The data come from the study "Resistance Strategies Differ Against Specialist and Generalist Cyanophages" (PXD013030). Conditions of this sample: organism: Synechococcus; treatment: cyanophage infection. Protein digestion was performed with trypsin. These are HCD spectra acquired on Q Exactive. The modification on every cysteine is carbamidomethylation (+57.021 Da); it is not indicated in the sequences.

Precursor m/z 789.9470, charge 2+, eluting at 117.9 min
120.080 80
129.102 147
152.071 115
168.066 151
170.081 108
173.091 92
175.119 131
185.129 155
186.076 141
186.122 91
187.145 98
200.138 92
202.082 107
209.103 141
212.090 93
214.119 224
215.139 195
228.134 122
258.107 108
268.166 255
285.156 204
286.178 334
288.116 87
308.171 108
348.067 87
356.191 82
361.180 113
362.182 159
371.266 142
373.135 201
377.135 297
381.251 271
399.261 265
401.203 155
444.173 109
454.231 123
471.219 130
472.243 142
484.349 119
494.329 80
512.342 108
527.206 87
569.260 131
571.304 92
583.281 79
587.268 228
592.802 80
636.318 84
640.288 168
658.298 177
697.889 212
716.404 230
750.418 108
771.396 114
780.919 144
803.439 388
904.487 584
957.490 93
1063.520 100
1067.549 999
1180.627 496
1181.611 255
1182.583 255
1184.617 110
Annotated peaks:
716.404  y7
803.439  y8
904.487  y9
1067.549  y10
1180.627  y11
697.889  y13^2+
185.129  b2
286.178  b3
399.261  b4
512.342  b5
129.102  y1-18
268.166  b3-18
381.251  b4-18
494.329  b5-18
371.266  a4
484.349  a5
Interpretation: LATLIYTSGTTGRPK
Certainty: 0.99
Competing matches: none close
Mass error: +1.1 ppm | Backbone bonds with an ion: 7 of 14 | Precursor neutral mass: 1577.879 Da | Order not shown by the fragments: L1-A2, G9-K15